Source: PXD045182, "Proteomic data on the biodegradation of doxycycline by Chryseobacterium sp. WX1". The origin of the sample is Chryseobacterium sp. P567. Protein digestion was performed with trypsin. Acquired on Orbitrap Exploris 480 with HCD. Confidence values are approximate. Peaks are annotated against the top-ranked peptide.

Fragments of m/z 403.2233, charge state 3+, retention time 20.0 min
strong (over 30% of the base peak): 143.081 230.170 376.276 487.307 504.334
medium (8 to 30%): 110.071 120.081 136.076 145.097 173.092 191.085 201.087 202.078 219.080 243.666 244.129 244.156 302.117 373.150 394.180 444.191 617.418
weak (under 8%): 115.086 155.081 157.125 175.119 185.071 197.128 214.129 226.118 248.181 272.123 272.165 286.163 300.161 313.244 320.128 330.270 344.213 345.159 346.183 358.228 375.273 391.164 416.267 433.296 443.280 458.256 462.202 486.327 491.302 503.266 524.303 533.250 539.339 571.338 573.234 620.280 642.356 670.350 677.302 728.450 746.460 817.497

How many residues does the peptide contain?
The peptide has 9 residues.

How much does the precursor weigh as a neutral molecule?
M = (m/z − 1.00728) × 3 = 1206.648 Da.

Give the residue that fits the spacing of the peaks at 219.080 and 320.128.
Between the peaks lies a gap of 101.048, matching threonine (T), for which the residue mass is 101.048.

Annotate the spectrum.
376.276 = y1 +K[+229.1629], 504.334 = y2 +Q, 617.418 = y3 +L, 746.460 = y4 +E, 817.497 = y5 +A, 219.080 = b2 +SM, 320.128 = b3 +T, 391.164 = b4 +A, 462.202 = b5 +A, 486.327 = y2-H2O, 487.307 = y2-NH3, 244.156 = y2-NH3^2, 728.450 = y4-H2O, 302.117 = b3-H2O, 373.150 = b4-H2O, 444.191 = b5-H2O, 573.234 = b6-H2O, 191.085 = a2, 115.086 = internal-AA-CO, 143.081 = internal-AA, 145.097 = internal-TA-CO, 155.081 = internal-TA-H2O, 173.092 = internal-TA, 201.087 = internal-AE, 226.118 = internal-TAA-H2O, 244.129 = internal-TAA, 272.123 = internal-AAE, 230.170 = whole tag

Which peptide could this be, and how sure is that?
- SMTAAELQK[+229.1629] | 0.99

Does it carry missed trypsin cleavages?
Zero missed sites.